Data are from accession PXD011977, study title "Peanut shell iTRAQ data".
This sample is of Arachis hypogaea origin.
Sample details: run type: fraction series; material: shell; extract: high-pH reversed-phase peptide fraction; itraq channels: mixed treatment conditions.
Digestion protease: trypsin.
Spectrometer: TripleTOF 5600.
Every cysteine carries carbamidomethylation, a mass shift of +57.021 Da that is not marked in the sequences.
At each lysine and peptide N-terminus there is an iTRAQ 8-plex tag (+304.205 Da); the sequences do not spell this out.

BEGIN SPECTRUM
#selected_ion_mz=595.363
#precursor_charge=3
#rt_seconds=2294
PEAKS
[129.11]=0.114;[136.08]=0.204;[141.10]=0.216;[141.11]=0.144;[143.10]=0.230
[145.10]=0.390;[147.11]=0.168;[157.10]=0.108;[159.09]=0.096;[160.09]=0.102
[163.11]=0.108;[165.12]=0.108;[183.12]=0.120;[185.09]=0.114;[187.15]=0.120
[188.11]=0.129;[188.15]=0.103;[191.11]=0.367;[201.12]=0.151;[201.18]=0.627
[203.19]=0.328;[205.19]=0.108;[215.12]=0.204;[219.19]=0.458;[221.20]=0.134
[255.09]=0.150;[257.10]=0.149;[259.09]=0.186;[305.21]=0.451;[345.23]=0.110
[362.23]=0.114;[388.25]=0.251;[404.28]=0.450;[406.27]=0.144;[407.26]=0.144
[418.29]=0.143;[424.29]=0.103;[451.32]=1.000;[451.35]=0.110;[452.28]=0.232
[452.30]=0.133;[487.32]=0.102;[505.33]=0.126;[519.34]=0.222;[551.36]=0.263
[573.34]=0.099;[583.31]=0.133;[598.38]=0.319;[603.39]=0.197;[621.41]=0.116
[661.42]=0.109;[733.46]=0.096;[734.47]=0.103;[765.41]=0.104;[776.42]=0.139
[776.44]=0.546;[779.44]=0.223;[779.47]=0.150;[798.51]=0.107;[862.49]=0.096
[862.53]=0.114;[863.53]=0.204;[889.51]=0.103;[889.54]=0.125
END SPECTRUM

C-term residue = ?
The residue is lysine (K).

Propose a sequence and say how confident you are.
* VTVGDLPSIFK, confident

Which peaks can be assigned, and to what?
mz,ion
404.28,b_1+
451.32,y_1+
487.32,b_2-H2O+
505.33,b_2+
598.38,y_2+
661.42,b_4+
776.44,b_5+
798.51,y_4+
889.54,b_6+

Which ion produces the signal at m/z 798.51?
m/z: 798.51 | Ion: y_4+ | Description: the last 4 residues (SIFK), charge 1+

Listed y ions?
y1, y2 and y4.